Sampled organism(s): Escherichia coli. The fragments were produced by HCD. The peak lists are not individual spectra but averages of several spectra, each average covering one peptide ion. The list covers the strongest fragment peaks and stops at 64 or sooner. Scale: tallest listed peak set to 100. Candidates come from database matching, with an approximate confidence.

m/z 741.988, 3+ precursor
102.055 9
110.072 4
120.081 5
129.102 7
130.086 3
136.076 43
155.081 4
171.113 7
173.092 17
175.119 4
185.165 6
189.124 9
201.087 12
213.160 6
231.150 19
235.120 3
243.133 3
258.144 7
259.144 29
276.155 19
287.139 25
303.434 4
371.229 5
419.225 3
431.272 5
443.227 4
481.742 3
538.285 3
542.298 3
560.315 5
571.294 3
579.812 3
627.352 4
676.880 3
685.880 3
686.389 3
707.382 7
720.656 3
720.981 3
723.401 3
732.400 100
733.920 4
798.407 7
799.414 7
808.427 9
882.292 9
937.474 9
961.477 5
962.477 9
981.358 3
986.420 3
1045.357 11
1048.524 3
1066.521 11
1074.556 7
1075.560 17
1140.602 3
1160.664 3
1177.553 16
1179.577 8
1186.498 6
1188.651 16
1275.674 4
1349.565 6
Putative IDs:
1. HMM(+15.99)M(+15.99)DFGYLEETFEAGKR, probability 0.40
2. HM(+15.99)M(+15.99)MDFGYLEETFEAGKR, probability 0.30
3. HM(+15.99)MM(+15.99)DFGYLEETFEAGKR, probability 0.30
Too few site-determining ions to place the modification firmly.
From protein: Succinate dehydrogenase cytochrome b556 subunit (sdhC, P69054)
Ions assigned (first sequence): y1 (175.119); y4 (431.272); y5 (560.315); y6 (707.382); y7 (808.427); y8 (937.474); y9 (1066.521); b7 (882.292); b8 (1045.357); y5-H2O (542.298); b8-CH4SO (981.358); p-CH4SO+++ (720.656); E immonium (102.055); H immonium (110.072); F immonium (120.081); Y immonium (136.076); p-CH4SO+++ iso1 (720.981)